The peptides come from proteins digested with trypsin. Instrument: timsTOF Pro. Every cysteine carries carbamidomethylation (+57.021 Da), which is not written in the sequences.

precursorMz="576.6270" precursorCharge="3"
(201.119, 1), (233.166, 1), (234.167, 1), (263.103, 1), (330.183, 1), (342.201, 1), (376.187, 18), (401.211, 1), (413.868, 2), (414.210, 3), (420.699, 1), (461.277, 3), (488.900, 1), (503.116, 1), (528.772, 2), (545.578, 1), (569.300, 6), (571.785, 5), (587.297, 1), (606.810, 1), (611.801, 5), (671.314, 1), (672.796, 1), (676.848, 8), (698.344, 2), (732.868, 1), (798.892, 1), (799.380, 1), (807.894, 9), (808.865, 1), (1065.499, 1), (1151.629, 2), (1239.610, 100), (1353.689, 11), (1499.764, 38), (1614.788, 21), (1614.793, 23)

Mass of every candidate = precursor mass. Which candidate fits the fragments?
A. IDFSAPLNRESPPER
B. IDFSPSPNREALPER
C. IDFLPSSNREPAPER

Selected: C, IDFLPSSNREPAPER.

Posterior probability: 0.99
Ion assignments: 1239.610 = y11, 1499.764 = y13, 1614.788 = y14, 376.187 = b3, 807.894 = y14^2, 676.848 = y12^2, 569.300 = y5, 571.785 = y10^2, 611.801 = y11-NH3^2, 698.344 = y6, 401.211 = y3, 263.103 = DF internal, 798.892 = y14-H2O^2, 799.380 = y14-NH3^2, 671.314 = PSSNRE internal